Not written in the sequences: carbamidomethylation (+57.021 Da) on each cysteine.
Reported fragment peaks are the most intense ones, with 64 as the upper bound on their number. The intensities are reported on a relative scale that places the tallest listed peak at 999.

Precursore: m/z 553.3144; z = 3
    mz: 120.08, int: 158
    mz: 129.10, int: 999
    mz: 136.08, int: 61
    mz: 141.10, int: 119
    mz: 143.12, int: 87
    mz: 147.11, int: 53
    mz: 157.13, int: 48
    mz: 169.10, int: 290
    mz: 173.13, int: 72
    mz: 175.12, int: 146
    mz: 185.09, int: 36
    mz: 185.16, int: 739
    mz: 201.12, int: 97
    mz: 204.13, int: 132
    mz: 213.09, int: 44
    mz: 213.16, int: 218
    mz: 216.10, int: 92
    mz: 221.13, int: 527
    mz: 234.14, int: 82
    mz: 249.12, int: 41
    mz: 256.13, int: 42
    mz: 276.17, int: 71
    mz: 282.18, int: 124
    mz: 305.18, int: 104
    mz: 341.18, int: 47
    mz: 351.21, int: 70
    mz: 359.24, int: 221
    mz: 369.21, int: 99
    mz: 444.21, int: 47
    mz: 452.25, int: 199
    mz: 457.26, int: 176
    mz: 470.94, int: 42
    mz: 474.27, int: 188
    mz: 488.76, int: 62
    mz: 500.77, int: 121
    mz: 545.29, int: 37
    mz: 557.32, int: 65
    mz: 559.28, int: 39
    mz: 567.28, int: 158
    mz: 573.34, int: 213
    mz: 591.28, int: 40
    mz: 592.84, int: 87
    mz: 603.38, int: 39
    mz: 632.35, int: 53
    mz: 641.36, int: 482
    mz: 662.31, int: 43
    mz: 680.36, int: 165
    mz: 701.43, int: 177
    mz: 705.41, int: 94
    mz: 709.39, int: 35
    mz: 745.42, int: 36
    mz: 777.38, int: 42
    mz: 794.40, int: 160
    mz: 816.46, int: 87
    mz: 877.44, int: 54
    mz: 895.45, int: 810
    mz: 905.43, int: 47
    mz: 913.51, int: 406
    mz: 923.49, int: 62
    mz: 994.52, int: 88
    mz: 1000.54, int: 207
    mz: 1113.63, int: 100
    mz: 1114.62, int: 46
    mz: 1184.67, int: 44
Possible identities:
1) TFKPALSPDKVDALR: 99%
Modified residues: none
Elemental formula: C75H124N20O22
Monoisotopic mass: 1656.9199 Da
Precursor error: +0.9 ppm
Bonds covered: 12 of 14
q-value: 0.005
Protein match: Amine oxidase (LOC100147151, F7CWC8)
Protein positions: 330-344
Organism: Equus caballus
Precursor neutral mass: 1656.921 Da
What each peak is:
  120.08 imm F
  175.12 y1+
  221.13 a2+
  249.12 b2+
  282.18 int(PAL)
  359.24 y3+
  369.21 int(PALS)
  457.26 y8++
  474.27 b4+
  500.77 y9++
  557.32 y10++
  573.34 y5+
  592.84 b11++
  632.35 y12-H2O++
  641.36 y12++
  701.43 y6+
  705.41 y13++
  745.42 b7+
  816.46 y7+
  913.51 y8+
  1000.54 y9+
  1113.63 y10+
  1184.67 b11+

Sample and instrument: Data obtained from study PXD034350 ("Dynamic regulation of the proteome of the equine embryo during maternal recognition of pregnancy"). The sample derives from Equus caballus. The study examines how the proteome and transcriptome of the equine embryo change during maternal recognition of pregnancy. Embryos were collected by uterine flushing from mares on days 10 to 13 after ovulation, and proteins were compared mainly between small (≤5 mm) and large (≥7 mm) embryos. Experimental condition: material: embryo (conceptus). The protease used was trypsin. MS/MS on Q Exactive HF, fragmentation by HCD.